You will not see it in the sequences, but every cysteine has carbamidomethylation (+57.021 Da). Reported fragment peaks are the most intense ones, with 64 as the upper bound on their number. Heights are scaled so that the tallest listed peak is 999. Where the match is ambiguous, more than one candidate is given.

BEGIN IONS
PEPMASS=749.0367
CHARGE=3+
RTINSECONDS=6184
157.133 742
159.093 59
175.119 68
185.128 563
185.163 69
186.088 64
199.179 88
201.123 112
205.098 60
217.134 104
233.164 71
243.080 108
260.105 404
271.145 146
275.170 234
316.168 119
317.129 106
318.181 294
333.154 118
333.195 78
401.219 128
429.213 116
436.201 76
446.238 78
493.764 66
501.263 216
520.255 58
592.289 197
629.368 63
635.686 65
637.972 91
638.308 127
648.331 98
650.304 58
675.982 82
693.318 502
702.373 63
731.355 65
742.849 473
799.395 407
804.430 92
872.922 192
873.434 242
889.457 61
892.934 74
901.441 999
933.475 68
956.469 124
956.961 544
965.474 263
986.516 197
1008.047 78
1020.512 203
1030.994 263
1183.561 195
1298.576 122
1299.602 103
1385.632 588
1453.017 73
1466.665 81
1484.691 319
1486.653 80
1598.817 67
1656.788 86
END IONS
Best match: ALMQGFIVSDYSERFPEGAK
Assignment confidence: 0.99
Modifications: none
Monoisotopic mass: 2244.0885 Da
Precursor mass error: -0.1 ppm
Share of listed intensity explained: 76%
Bond coverage: 13 of 19
Residues the ladder does not order: A1-L2, G5-I7, P16-E17, G18-K20
Ions assigned:
y16²⁺	901.441
a2	157.133
y12	1385.632
b2	185.128
y17-NH3²⁺	956.961
y12²⁺	693.318
y13²⁺	742.849
b14²⁺	799.395
MQ internal	260.105
y13	1484.691
GFI internal	318.181
y17²⁺	965.474
y18²⁺	1030.994
y3	275.170
y5	501.263
y9	1020.512
y10²⁺	592.289
y10	1183.561
b15²⁺	872.922
y17-H2O²⁺	956.469
y11	1298.576
b3	316.168
QGF internal	333.154
y2-NH3	201.123
MQG internal	317.129
y6	648.331
y7	804.430
y13-H2O	1466.665
QGFI internal	446.238
y16-NH3²⁺	892.934
y8	933.475
QG internal	186.088
GF internal	205.098

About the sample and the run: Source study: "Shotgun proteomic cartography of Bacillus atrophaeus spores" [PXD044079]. The sample under study is from Bacillus atrophaeus ATCC 9372. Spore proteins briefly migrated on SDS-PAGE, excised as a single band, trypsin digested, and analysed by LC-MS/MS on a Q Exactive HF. Conditions of this sample: strain: ATCC 9372; material: spores; extract: SDS-PAGE single band, trypsin digest. Proteins were digested with trypsin. What were the spectra measured on? Q Exactive HF.